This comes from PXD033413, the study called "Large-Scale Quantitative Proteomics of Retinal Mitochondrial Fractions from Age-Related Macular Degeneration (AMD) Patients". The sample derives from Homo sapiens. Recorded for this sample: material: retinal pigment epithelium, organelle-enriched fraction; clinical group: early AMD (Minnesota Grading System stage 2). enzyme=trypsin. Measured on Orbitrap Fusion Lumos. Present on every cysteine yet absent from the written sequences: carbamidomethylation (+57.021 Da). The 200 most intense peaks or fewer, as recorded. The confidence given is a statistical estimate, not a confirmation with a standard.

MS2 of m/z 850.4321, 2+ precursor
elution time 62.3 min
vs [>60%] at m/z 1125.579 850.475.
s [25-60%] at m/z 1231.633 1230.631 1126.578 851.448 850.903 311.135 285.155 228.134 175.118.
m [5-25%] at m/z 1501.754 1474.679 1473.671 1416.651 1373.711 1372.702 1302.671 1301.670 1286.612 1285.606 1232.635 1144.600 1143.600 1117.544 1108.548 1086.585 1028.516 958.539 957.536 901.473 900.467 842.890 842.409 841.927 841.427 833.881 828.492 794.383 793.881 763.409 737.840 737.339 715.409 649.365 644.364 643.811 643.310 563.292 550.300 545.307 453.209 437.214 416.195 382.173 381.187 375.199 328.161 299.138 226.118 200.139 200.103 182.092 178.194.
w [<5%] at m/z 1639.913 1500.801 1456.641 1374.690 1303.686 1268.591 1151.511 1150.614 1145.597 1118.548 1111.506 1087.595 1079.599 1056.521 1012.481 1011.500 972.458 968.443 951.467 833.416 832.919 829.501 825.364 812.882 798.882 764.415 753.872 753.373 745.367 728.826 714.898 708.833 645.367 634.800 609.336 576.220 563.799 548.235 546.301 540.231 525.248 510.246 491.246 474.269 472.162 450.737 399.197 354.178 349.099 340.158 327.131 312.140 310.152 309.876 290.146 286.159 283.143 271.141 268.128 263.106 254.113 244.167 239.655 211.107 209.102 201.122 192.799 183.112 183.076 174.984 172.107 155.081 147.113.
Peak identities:
175.118 → y1 +R
375.199 → y3 +AE
474.269 → y4 +V
545.307 → y5 +A
644.364 → y6 +V
715.409 → y7 +A
828.492 → y8 +L
957.536 → y9 +E
1086.585 → y10 +E
1143.600 → y11 +G
1230.631 → y12 +S
1301.670 → y13 +A
1372.702 → y14 +A
200.103 → b2 +QA
328.161 → b3 +Q
399.197 → b4 +A
1125.579 → y11-H2O
563.292 → y11-H2O++
182.092 → b2-H2O
183.076 → b2-NH3
310.152 → b3-H2O
311.135 → b3-NH3
381.187 → b4-H2O
382.173 → b4-NH3
453.209 → b5-NH3
968.443 → b10-NH3
172.107 → a2
841.427 → p-H2O++
271.141 → int AQA
312.140 → b3-NH3 isotope
563.799 → y11-H2O++ isotope
645.367 → y6 isotope
829.501 → y8 isotope
841.927 → p-H2O++ isotope
958.539 → y9 isotope
1087.595 → y10 isotope
1126.578 → y11-H2O isotope
1144.600 → y11 isotope
1145.597 → y11 2nd isotope
1231.633 → y12 isotope
1232.635 → y12 2nd isotope
1302.671 → y13 isotope
1373.711 → y14 isotope
Top candidate: QAQAASGEELAVAVAER
ID confidence: 99%
Mods: none | Monoisotopic mass: 1698.8537 Da | Precursor mass error: -2.4 ppm | Share of listed intensity explained: 43% | Cleavages seen: 14 of 16 | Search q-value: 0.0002 | Measured neutral mass: 1698.850 Da | Termini: one end was not made by the enzyme | Residues the ladder does not order: Q1-A2, A15-E16